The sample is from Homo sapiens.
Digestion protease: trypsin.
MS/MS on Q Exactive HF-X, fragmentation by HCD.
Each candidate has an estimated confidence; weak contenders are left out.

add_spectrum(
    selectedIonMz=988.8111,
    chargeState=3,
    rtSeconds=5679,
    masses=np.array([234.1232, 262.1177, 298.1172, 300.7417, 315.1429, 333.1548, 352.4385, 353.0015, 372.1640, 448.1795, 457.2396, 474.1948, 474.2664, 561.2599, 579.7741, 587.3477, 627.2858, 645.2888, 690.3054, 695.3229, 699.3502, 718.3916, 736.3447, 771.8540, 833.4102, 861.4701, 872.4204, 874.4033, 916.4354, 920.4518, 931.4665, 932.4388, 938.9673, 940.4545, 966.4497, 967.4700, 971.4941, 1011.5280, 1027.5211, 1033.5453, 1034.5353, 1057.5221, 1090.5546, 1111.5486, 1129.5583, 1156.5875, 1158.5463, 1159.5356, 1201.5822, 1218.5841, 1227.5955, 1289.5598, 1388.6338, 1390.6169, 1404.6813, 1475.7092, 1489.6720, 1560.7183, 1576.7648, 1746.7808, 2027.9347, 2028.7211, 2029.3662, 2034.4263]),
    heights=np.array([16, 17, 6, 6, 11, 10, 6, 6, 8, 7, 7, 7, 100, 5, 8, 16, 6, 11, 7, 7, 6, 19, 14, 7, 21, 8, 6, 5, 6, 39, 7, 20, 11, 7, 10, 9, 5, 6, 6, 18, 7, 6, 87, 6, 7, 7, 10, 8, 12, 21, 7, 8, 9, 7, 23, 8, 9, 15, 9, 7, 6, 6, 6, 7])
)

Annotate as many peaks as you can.
474.2664 y4
587.3477 y5
718.3916 y6
833.4102 y7
920.4518 y8
1033.5453 y9
1090.5546 y10
1218.5841 y11
1404.6813 y12
1475.7092 y13
1576.7648 y14
262.1177 b2
333.1548 b3
448.1795 b4
561.2599 b5
690.3054 b6
932.4388 b8
1158.5463 b10
579.7741 b10^2+
1289.5598 b11
645.2888 b11^2+
1388.6338 b12
1489.6720 b13
1560.7183 b14
1746.7808 b15
966.4497 b17^2+
457.2396 y4-17
1201.5822 y11-17
1129.5583 y20-17^2+
315.1429 b3-18
736.3447 b13-18^2+
771.8540 b14-18^2+
2027.9347 b18-17
1057.5221 b19-18^2+
234.1232 a2
372.1640 int(WQG)

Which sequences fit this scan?
1) NFADLEKNPEMVTAWQGLSDMLPTTR | 0.99

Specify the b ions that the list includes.
b2, b3, b4, b5, b6, b8, b10, b11, b12, b13, b14, b15 and b17.

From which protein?
Regulatory-associated protein of mTOR (RPTOR, Q8N122), residues 1098 to 1123.

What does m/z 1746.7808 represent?
m/z 1746.7808 represents b15, namely the first 15 residues (NFADLEKNPEMVTAW), charge 1+.